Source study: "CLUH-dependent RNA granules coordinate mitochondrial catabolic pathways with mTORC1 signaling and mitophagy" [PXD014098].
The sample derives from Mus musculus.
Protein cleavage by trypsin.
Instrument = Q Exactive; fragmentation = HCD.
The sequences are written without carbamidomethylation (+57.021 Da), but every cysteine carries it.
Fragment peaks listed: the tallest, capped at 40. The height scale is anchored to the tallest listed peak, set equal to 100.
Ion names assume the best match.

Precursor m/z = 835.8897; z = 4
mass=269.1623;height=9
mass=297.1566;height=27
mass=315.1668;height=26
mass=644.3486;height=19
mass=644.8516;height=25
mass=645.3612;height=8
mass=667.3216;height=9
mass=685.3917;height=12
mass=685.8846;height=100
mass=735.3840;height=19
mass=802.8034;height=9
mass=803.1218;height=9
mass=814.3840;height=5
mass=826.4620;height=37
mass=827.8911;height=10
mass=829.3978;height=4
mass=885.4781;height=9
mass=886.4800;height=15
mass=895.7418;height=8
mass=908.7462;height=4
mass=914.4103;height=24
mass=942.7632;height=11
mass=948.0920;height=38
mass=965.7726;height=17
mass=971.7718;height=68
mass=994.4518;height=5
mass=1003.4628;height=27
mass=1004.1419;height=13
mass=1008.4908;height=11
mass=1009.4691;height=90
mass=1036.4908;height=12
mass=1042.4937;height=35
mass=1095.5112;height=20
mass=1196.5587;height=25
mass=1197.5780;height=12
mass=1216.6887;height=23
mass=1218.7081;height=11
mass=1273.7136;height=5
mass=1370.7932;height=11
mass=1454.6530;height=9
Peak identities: {"y7": 735.38, "y10": 1008.49, "y11": 1095.51, "y12": 1196.56, "y13^2+": 667.32, "y26^3+": 914.41, "y27^3+": 948.09, "y28^3+": 971.77, "y29^3+": 1009.47, "y30^3+": 1042.49, "b3": 315.17, "b3-18": 297.16}
Peptide candidates:
* NTVIATGGYGRTYFSCTSAHTSTGDGTAMVTR	90%
Formula: C139H218N42O50S2 | Error: +1.5 ppm | Protein match: Succinate dehydrogenase [ubiquinone] flavoprotein subunit, mitochondrial (Sdha, Q8K2B3) | Position in protein: 251-282 | Order not shown by the fragments: N1-T2, G7-A19, T23-D25, G26-R32